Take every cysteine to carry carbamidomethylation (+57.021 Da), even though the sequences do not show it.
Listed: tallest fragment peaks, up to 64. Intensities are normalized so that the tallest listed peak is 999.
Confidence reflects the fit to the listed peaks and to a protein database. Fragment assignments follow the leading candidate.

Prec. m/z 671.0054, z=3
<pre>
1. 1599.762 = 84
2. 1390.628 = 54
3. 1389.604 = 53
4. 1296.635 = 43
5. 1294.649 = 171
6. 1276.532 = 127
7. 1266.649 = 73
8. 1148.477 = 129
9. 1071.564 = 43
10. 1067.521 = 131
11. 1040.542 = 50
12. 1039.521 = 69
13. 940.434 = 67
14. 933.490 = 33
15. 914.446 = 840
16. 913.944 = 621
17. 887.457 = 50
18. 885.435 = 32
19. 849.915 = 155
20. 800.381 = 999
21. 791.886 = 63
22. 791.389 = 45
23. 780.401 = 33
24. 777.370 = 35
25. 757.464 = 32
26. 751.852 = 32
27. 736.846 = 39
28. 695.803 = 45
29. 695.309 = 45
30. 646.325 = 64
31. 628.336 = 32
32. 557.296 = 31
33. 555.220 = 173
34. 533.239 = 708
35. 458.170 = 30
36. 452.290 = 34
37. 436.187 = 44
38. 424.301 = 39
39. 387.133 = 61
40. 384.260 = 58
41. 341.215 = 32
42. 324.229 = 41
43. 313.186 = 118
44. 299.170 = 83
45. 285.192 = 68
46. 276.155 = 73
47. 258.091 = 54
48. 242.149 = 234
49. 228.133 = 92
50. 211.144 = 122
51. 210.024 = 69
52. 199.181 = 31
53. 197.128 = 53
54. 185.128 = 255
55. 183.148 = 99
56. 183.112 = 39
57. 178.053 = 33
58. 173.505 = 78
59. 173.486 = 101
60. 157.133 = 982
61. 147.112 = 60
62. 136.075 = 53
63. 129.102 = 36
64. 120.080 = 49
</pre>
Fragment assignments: 147.11 -> y1 +K | 276.16 -> y2 +E | 436.19 -> y3 +C | 533.24 -> y4 +P | 646.33 -> y5 +I | 777.37 -> y6 +M | 940.43 -> y7 +Y | 1148.48 -> y9 +GE(na) | 1276.53 -> y10 +Q | 1389.60 -> y11 +I | 695.31 -> y11^2 | 751.85 -> y12^2 +L | 1599.76 -> y13 +P | 800.38 -> y13^2 | 849.92 -> y14^2 +V | 885.44 -> y15^2 +A | 913.94 -> y16^2 +G | 185.13 -> b2 +AI | 242.15 -> b3 +G | 313.19 -> b4 +A | 1071.56 -> b11 | 129.10 -> y1-18 | 791.39 -> y13-18^2 | 157.13 -> a2 | 285.19 -> a4 | 183.15 -> internal-PL-28 | 197.13 -> internal-VP | 211.14 -> internal-PL | 228.13 -> internal-GAV | 258.09 -> internal-PC | 299.17 -> internal-IQG | 324.23 -> internal-PLI | 387.13 -> internal-PCE | 452.29 -> internal-PLIQ | 136.08 -> immonium Y | 791.89 -> y13-18^2 M+1 | 914.45 -> y16^2 M+1
Best candidate: AIGAVPLIQGEYMIPCEK plus a sodium ion in place of a proton (+21.982 Da), site not determined (confidence 0.90)

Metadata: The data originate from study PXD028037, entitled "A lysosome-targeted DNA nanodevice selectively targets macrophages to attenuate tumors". Source organism: Mus musculus. The protease used was trypsin. Spectra from Orbitrap Fusion Lumos, fragmentation method HCD.